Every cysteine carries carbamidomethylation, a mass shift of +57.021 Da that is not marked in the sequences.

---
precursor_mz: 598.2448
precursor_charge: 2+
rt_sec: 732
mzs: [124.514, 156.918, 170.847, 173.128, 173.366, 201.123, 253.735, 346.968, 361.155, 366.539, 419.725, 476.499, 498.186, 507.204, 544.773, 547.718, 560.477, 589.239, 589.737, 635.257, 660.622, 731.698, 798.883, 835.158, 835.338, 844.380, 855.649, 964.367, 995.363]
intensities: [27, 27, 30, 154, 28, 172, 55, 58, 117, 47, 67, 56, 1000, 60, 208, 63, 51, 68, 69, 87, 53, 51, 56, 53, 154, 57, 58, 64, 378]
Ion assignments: 507.204 = y4, 635.257 = y5, 835.338 = y7, 995.363 = y8, 498.186 = y8 2+, 547.718 = y9 2+, 201.123 = b2, 361.155 = b3, 964.367 = b8, 173.128 = a2, 589.239 = parent-H2O 2+, 589.737 = parent-NH3 2+
Rank 1: TVCAEQCDGR, probability 0.99
Modifications: only the fixed ones
Calculated monoisotopic mass: 1194.4758 Da
Matched intensity: 71%
Bond coverage: 6 of 9
Precursor neutral mass: 1194.475 Da

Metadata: Recorded for this sample: run type: standard. Fragment ions were generated by HCD. The peptides are synthetic standards.